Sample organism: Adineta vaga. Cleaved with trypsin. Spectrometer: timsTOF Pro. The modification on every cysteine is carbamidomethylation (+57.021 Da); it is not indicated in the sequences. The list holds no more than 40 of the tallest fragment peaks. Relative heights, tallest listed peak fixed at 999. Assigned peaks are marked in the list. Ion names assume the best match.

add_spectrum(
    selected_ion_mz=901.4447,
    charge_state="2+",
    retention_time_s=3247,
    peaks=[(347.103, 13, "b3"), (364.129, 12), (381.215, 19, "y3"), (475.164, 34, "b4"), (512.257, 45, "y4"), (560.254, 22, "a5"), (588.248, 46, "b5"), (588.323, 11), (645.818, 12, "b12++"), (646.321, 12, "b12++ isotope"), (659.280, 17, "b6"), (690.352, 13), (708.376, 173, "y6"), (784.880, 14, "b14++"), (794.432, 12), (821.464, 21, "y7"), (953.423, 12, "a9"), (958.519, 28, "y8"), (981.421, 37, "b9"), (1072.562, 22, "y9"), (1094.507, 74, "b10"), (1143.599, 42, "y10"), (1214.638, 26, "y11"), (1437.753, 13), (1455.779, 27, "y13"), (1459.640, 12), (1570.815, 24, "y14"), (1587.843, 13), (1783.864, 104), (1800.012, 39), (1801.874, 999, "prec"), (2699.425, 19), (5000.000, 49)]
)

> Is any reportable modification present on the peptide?
No, none to report.

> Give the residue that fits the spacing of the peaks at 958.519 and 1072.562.
The peaks are 114.043 apart, matching asparagine (N) with residue mass 114.043.

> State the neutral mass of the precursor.
Take the m/z, subtract 1.00728, multiply what remains by 2, and you get 1800.875 Da.

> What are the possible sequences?
CADQLAANHIPVMFSK
ID confidence: almost certain
Alternatives: nothing close

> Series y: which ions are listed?
y3, y4, y6, y7, y8, y9, y10, y11, y13 and y14.

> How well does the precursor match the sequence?
The m/z should be 901.4398 in theory, so the error is +5.4 ppm.

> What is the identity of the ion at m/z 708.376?
At m/z 708.376 the ion is y6, which denotes the last 6 residues (PVMFSK), charge 1+.